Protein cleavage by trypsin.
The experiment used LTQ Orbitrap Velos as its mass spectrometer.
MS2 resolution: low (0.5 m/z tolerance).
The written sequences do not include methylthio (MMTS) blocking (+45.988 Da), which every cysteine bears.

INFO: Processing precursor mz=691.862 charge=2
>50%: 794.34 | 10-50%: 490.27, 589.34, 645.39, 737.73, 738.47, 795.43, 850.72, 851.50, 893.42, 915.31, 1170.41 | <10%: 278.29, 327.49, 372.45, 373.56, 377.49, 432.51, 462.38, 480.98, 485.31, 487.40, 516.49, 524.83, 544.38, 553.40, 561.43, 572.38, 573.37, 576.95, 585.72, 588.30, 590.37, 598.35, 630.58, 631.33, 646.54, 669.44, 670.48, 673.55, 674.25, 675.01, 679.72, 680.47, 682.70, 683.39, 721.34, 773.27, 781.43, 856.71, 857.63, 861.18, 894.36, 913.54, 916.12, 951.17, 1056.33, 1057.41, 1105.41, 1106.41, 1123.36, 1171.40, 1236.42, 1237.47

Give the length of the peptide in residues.
Number of residues: 12.

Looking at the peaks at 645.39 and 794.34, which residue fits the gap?
Spacing 148.95 -> cysteine (C) with methylthio (MMTS) blocking, residue mass 149.00.

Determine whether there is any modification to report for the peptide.
No, none.

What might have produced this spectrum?
LVNYVCGTNLLK - 0.99

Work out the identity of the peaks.
a4 = 462.38 | y4 = 487.40 | b4 = 490.27 | a5 = 561.43 | b5-17 = 572.38 | b5-17+i = 573.37 | y5 = 588.30 | b5 = 589.34 | b5+i = 590.37 | y6 = 645.39 | y6+i = 646.54 | prec-18(2+) = 682.70 | b6-17 = 721.34 | b6 = 738.47 | y7 = 794.34 | y8 = 893.42 | y8+i = 894.36 | y9 = 1056.33 | y9+i = 1057.41 | b10-18 = 1105.41 | b10 = 1123.36 | y10 = 1170.41 | y10+i = 1171.40

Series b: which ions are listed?
b4, b5, b6 and b10.

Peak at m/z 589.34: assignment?
The peak at m/z 589.34 belongs to b5, i.e. the first 5 residues (LVNYV), charge 1+.

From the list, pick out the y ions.
y4, y5, y6, y7, y8, y9 and y10.

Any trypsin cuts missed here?
Zero missed sites.